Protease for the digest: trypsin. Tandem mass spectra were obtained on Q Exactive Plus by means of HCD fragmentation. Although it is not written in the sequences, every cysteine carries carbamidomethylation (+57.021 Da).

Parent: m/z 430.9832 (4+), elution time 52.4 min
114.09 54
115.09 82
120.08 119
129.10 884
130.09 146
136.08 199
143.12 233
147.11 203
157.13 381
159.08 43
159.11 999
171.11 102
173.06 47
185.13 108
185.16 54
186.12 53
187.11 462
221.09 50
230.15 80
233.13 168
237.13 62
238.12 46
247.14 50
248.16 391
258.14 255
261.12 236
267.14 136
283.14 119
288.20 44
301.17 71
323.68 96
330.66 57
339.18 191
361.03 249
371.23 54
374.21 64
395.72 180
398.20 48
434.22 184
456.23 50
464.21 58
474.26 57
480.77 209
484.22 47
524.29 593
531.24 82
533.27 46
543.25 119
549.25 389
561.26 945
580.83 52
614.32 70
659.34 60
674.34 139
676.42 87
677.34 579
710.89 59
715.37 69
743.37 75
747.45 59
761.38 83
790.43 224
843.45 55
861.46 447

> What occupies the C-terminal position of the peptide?
Lysine, i.e. K.

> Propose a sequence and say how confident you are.
DGKPYISVAIKDGETK
Certainty: 99%

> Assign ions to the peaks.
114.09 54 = none
115.09 82 = none
120.08 119 = none
129.10 884 = y1-H2O+
130.09 146 = y1-NH3+
136.08 199 = imm(Y)
143.12 233 = int. VA-CO
147.11 203 = y1+
157.13 381 = int. AI-CO
159.08 43 = none
159.11 999 = int. SV-CO
171.11 102 = int. VA
173.06 47 = b2+
185.13 108 = int. AI
185.16 54 = none
186.12 53 = int. GK
187.11 462 = int. SV
221.09 50 = none
230.15 80 = y2-H2O+
233.13 168 = int. PY-CO
237.13 62 = none
238.12 46 = none
247.14 50 = none
248.16 391 = y2+
258.14 255 = int. SVA
261.12 236 = int. PY
267.14 136 = none
283.14 119 = b3-H2O+
288.20 44 = none
301.17 71 = none
323.68 96 = none
330.66 57 = y6-NH3++
339.18 191 = y6++
361.03 249 = none
371.23 54 = int. ISVA
374.21 64 = int. PYI
395.72 180 = y7++
398.20 48 = b4+
434.22 184 = y4+
456.23 50 = none
464.21 58 = none
474.26 57 = y13+++
480.77 209 = y9++
484.22 47 = none
524.29 593 = y10++
531.24 82 = y5-H2O+
533.27 46 = a5+
543.25 119 = b5-H2O+
549.25 389 = y5+
561.26 945 = b5+
580.83 52 = y11++
614.32 70 = none
659.34 60 = y6-H2O+
674.34 139 = b6+
676.42 87 = none
677.34 579 = y6+
710.89 59 = y13++
715.37 69 = none
743.37 75 = b7-H2O+
747.45 59 = none
761.38 83 = b7+
790.43 224 = y7+
843.45 55 = y8-H2O+
861.46 447 = y8+

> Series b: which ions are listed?
b2, b4, b5, b6 and b7.

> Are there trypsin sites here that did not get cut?
It contains 1, located after K11.

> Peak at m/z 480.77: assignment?
Ion y9++ is the peak at m/z 480.77: the last 9 residues (VAIKDGETK), charge 2+.

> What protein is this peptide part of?
Uncharacterized protein (AXG93_4324s1140, A0A176VZV9), residues 124 to 139.